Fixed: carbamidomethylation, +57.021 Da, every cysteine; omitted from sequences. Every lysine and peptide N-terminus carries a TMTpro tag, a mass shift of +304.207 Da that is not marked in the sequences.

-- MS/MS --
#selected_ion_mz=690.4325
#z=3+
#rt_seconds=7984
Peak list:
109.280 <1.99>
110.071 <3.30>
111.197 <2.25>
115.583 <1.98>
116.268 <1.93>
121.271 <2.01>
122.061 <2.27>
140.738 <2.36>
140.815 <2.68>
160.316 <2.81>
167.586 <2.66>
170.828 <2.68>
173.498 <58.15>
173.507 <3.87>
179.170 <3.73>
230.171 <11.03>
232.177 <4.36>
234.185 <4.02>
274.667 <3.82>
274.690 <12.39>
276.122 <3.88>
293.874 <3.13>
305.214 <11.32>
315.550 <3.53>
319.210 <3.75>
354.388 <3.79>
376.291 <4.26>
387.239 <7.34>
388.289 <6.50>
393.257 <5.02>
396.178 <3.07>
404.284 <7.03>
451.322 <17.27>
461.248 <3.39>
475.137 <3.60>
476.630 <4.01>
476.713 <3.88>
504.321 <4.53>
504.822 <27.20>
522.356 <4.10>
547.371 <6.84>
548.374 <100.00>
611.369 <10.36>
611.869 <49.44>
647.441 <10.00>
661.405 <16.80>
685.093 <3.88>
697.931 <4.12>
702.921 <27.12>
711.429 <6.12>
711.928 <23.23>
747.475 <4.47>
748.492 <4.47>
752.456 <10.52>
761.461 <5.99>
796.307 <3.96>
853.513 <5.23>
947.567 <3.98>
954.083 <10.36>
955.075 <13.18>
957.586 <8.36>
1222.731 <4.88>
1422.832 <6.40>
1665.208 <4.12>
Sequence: VKGDVDVTVPK
Probability correct: 0.99
PTMs: only the fixed ones
Error: +2.1 ppm
Cleavages seen: 7 of 10
Protein: AHNAK nucleoprotein (Ahnak, E9Q616)
Organism: Mus musculus
Measured neutral mass: 2068.276 Da
Order not shown by the fragments: K2-D4, V5-D6
Fragment annotation:
ion	m/z
y2^2	274.690
tag ion	305.214
a1	376.291
b1	404.284
y1	451.322
b4^2	504.822
y2	548.374
b6^2	611.869
y3	647.441
b7^2	661.405
b8-H2O^2	702.921
b8^2	711.928
y4	748.492
b9-H2O^2	752.456
b9^2	761.461
b6	1222.731

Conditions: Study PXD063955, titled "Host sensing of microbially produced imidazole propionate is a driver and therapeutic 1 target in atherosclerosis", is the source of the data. The sample is from Mus musculus. The digest was prepared with trypsin. Spectra from Orbitrap Fusion, fragmentation method HCD.